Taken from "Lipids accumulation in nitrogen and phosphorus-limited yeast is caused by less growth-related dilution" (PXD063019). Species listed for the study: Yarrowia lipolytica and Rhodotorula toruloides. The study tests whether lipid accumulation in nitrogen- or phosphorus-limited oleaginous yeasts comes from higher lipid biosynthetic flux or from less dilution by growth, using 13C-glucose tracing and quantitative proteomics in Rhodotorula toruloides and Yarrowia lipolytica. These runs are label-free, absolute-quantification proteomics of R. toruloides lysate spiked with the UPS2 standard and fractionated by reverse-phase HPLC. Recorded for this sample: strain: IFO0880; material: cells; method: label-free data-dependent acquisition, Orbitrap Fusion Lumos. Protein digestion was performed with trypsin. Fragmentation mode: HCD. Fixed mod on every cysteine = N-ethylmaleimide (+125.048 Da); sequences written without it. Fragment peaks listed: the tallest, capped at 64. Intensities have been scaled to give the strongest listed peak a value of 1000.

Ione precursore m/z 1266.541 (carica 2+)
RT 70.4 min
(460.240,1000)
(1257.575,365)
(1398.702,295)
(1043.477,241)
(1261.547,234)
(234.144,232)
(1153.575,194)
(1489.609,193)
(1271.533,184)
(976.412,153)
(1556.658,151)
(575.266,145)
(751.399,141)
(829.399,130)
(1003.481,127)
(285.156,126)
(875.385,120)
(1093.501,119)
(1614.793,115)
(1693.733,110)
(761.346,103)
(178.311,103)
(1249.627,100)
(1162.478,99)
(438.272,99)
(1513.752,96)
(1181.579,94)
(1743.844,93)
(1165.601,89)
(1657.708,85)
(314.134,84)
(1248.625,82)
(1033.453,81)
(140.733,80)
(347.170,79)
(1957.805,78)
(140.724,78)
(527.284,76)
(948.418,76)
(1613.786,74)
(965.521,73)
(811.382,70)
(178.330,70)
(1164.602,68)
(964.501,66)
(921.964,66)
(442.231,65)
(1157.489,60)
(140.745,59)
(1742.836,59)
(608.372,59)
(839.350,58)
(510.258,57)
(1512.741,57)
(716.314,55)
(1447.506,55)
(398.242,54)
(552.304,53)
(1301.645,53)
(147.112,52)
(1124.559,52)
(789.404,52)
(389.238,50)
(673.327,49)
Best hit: AFQFTDEHGEVCPANWDPESK
Match confidence: 99%
Formula: C112H154N28O38S
Monoisotopic mass: 2531.0700 Da
Backbone bonds with an ion: 13 of 20
Observed mass: 2531.067 Da
Ions assigned:
(460.240,1000) [y4]
(1257.575,365) [n/a]
(1398.702,295) [n/a]
(1043.477,241) [y9]
(1261.547,234) [b11]
(234.144,232) [y2]
(1153.575,194) [n/a]
(1489.609,193) [b12]
(1271.533,184) [y10]
(976.412,153) [b8]
(1556.658,151) [y13]
(575.266,145) [y5]
(751.399,141) [n/a]
(829.399,130) [n/a]
(1003.481,127) [n/a]
(285.156,126) [n/a]
(875.385,120) [y7]
(1093.501,119) [n/a]
(1614.793,115) [n/a]
(1693.733,110) [y14]
(761.346,103) [y6]
(178.311,103) [n/a]
(1249.627,100) [n/a]
(1162.478,99) [b10]
(438.272,99) [n/a]
(1513.752,96) [n/a]
(1181.579,94) [n/a]
(1743.844,93) [n/a]
(1165.601,89) [n/a]
(1657.708,85) [b14]
(314.134,84) [internal-PES]
(1248.625,82) [n/a]
(1033.453,81) [n/a]
(140.733,80) [n/a]
(347.170,79) [b3]
(1957.805,78) [b16]
(140.724,78) [n/a]
(527.284,76) [n/a]
(948.418,76) [a8]
(1613.786,74) [n/a]
(965.521,73) [n/a]
(811.382,70) [n/a]
(178.330,70) [n/a]
(1164.602,68) [n/a]
(964.501,66) [n/a]
(921.964,66) [n/a]
(442.231,65) [y4-H2O]
(1157.489,60) [y19(2+)]
(140.745,59) [n/a]
(1742.836,59) [n/a]
(608.372,59) [n/a]
(839.350,58) [b7]
(510.258,57) [n/a]
(1512.741,57) [n/a]
(716.314,55) [n/a]
(1447.506,55) [n/a]
(398.242,54) [n/a]
(552.304,53) [n/a]
(1301.645,53) [n/a]
(147.112,52) [y1]
(1124.559,52) [n/a]
(789.404,52) [n/a]
(389.238,50) [n/a]
(673.327,49) [n/a]